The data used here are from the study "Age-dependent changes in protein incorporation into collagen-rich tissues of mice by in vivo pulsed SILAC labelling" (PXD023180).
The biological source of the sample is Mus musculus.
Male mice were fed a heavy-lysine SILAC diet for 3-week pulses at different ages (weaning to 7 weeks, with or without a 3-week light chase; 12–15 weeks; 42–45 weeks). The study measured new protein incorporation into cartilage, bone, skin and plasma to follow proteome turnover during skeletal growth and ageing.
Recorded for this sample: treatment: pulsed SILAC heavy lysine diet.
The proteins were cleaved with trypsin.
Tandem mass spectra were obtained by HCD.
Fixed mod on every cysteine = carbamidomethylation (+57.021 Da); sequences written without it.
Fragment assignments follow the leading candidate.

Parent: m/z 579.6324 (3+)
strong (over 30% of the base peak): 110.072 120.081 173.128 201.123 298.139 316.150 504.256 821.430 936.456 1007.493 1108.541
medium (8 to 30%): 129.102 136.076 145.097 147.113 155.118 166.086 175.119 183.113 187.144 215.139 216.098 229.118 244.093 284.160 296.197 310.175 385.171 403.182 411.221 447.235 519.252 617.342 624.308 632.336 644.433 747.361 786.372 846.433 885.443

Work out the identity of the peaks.
y1 +K: 147.113
y2 +Y: 310.175
y3 +H: 447.235
y4 +G: 504.256
y5 +I: 617.342
y7 +GF: 821.430
y7^2: 411.221
y8 +D: 936.456
y9 +A: 1007.493
y10 +T: 1108.541
b2 +LS: 201.123
b3 +D: 316.150
y1-18: 129.102
b2-18: 183.113
b3-18: 298.139
a2: 173.128
LT-28 internal: 187.144
LT internal: 215.139
DL internal: 229.118
ADG internal: 244.093
SDLS internal: 403.182
imm. H: 110.072
imm. F: 120.081
imm. Y: 136.076

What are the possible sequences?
{"LSDLSLTADGFIGHYK": "99%"}

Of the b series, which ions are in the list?
b2 and b3.

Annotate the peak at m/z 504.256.
That peak, m/z 504.256, is y4: the last 4 residues (GHYK), charge 1+.